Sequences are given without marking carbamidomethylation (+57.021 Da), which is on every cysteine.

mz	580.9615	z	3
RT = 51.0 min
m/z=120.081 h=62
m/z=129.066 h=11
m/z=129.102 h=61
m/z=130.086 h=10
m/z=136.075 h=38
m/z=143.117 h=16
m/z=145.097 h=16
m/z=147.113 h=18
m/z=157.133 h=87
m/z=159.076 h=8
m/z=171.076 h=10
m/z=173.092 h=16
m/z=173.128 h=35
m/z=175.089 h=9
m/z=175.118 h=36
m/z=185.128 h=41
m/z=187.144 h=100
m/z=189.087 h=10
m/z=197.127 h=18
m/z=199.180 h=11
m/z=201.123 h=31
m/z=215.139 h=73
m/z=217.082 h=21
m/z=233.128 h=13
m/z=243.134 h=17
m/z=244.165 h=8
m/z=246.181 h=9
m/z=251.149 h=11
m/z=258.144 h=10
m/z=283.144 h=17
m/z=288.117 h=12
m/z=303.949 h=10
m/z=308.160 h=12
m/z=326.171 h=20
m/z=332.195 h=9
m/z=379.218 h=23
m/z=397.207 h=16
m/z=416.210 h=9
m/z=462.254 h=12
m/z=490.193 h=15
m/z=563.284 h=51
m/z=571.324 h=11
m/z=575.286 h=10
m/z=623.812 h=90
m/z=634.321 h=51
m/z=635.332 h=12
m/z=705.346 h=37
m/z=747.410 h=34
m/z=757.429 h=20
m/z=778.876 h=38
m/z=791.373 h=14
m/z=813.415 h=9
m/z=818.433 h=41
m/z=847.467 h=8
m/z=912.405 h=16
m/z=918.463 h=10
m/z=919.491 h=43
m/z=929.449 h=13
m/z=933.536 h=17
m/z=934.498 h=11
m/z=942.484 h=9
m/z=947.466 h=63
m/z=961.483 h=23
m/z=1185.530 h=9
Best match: ALFYPYNDSPELRR
Confidence in the match: probable
PTMs: none
Precursor mass error: -0.3 ppm
Explained intensity: 32%
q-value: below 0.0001
Neutral mass: 1739.863 Da
Order not fixed by the main ion series: A1-L2, Y6-D8, S9-R13
Ions assigned:
m/z=120.081 h=62 assignment=imm. F
m/z=129.066 h=11 assignment=unassigned
m/z=129.102 h=61 assignment=unassigned
m/z=130.086 h=10 assignment=unassigned
m/z=136.075 h=38 assignment=imm. Y
m/z=143.117 h=16 assignment=unassigned
m/z=145.097 h=16 assignment=unassigned
m/z=147.113 h=18 assignment=unassigned
m/z=157.133 h=87 assignment=a2
m/z=159.076 h=8 assignment=unassigned
m/z=171.076 h=10 assignment=unassigned
m/z=173.092 h=16 assignment=unassigned
m/z=173.128 h=35 assignment=unassigned
m/z=175.089 h=9 assignment=unassigned
m/z=175.118 h=36 assignment=y1
m/z=185.128 h=41 assignment=b2
m/z=187.144 h=100 assignment=unassigned
m/z=189.087 h=10 assignment=unassigned
m/z=197.127 h=18 assignment=unassigned
m/z=199.180 h=11 assignment=unassigned
m/z=201.123 h=31 assignment=unassigned
m/z=215.139 h=73 assignment=unassigned
m/z=217.082 h=21 assignment=unassigned
m/z=233.128 h=13 assignment=unassigned
m/z=243.134 h=17 assignment=unassigned
m/z=244.165 h=8 assignment=unassigned
m/z=246.181 h=9 assignment=unassigned
m/z=251.149 h=11 assignment=unassigned
m/z=258.144 h=10 assignment=unassigned
m/z=283.144 h=17 assignment=unassigned
m/z=288.117 h=12 assignment=unassigned
m/z=303.949 h=10 assignment=unassigned
m/z=308.160 h=12 assignment=unassigned
m/z=326.171 h=20 assignment=unassigned
m/z=332.195 h=9 assignment=b3
m/z=379.218 h=23 assignment=y6(2+)
m/z=397.207 h=16 assignment=unassigned
m/z=416.210 h=9 assignment=unassigned
m/z=462.254 h=12 assignment=unassigned
m/z=490.193 h=15 assignment=internal PYND
m/z=563.284 h=51 assignment=unassigned
m/z=571.324 h=11 assignment=unassigned
m/z=575.286 h=10 assignment=y9(2+)
m/z=623.812 h=90 assignment=y10(2+)
m/z=634.321 h=51 assignment=unassigned
m/z=635.332 h=12 assignment=unassigned
m/z=705.346 h=37 assignment=y11(2+)
m/z=747.410 h=34 assignment=unassigned
m/z=757.429 h=20 assignment=y6
m/z=778.876 h=38 assignment=y12(2+)
m/z=791.373 h=14 assignment=unassigned
m/z=813.415 h=9 assignment=unassigned
m/z=818.433 h=41 assignment=unassigned
m/z=847.467 h=8 assignment=unassigned
m/z=912.405 h=16 assignment=unassigned
m/z=918.463 h=10 assignment=unassigned
m/z=919.491 h=43 assignment=unassigned
m/z=929.449 h=13 assignment=unassigned
m/z=933.536 h=17 assignment=unassigned
m/z=934.498 h=11 assignment=unassigned
m/z=942.484 h=9 assignment=unassigned
m/z=947.466 h=63 assignment=unassigned
m/z=961.483 h=23 assignment=unassigned
m/z=1185.530 h=9 assignment=unassigned

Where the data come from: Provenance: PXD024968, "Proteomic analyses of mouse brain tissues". The origin of the sample is Mus musculus. Proteolytic enzyme: trypsin. Fragmentation was carried out by HCD, with Q Exactive HF as the instrument.